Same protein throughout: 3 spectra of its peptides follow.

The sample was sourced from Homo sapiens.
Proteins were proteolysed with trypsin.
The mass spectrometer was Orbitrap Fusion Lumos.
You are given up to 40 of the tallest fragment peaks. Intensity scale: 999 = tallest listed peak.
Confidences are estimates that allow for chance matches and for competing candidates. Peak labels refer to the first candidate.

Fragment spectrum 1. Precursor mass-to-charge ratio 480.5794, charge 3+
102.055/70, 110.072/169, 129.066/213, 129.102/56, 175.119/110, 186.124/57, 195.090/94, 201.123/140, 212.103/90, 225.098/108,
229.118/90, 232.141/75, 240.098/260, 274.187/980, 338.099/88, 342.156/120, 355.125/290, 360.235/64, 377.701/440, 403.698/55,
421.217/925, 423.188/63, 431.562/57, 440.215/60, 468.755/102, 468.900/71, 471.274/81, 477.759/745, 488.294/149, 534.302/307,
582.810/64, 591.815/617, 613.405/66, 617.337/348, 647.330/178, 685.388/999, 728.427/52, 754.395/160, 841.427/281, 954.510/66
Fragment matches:
ion	m/z
a1	102.06
immonium H	110.07
y1	175.12
KG internal	186.12
LS internal	201.12
SH internal	225.10
DL internal	229.12
y2	232.14
b2-H2O	240.10
b3-H2O	355.13
y3	360.24
y6(2+)	377.70
y7(2+)	421.22
y8-H2O(2+)	468.76
y8(2+)	477.76
y4	488.29
y9(2+)	534.30
y10-H2O(2+)	582.81
y10(2+)	591.82
y5	617.34
y11-NH3(2+)	647.33
y6	754.40
y7	841.43
y8	954.51
Best candidate: EQDLLSHEQKGR [99%]

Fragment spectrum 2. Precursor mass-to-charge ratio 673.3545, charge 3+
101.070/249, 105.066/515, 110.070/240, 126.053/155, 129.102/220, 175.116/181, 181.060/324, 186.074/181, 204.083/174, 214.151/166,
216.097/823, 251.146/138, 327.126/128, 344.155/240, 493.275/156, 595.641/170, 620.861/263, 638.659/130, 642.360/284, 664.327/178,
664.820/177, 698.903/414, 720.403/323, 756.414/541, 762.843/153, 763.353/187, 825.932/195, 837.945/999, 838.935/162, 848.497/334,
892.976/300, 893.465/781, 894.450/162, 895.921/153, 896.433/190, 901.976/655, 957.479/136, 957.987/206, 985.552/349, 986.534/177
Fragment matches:
ion	m/z
immonium Q	101.07
immonium H	110.07
y1	175.12
b2	216.10
y4-NH3(2+)	251.15
b3-NH3	327.13
b3	344.16
y8(2+)	493.28
y11(2+)	642.36
y12(2+)	698.90
y6	720.40
y13(2+)	756.41
y14(2+)	837.95
y7	848.50
y15-H2O(2+)	892.98
y15-NH3(2+)	893.47
y15(2+)	901.98
y8	985.55
Best candidate: SQQYDLNALHKTTKSQR [99%]

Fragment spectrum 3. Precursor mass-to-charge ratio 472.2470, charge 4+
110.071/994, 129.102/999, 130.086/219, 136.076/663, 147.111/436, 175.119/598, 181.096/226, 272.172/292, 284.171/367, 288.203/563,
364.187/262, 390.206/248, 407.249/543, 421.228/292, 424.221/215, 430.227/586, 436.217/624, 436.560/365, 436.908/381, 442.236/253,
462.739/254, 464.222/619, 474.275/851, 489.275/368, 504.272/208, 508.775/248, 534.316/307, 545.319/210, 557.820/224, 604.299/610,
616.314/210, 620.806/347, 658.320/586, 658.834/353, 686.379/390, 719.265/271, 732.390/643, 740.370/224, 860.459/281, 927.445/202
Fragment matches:
ion	m/z
immonium H	110.07
immonium Y	136.08
y1	175.12
y3	390.21
b3	407.25
KDVS internal	430.23
b8(2+)	464.22
y4	489.28
y9(2+)	508.78
y5	604.30
y12(2+)	658.83
y6	732.39
y13(2+)	740.37
y7	860.46
b8	927.45
Best candidate: RLHYGENGVQKDVSQR [99%]

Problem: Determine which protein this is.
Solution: Semenogelin-1 (SEMG1, P04279).

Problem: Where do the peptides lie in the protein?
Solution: SQQYDLNALHKTTKSQR (82-98), RLHYGENGVQKDVSQR (357-372), EQDLLSHEQKGR (414-425).

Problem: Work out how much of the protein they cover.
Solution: 45 out of 462 residues (10%).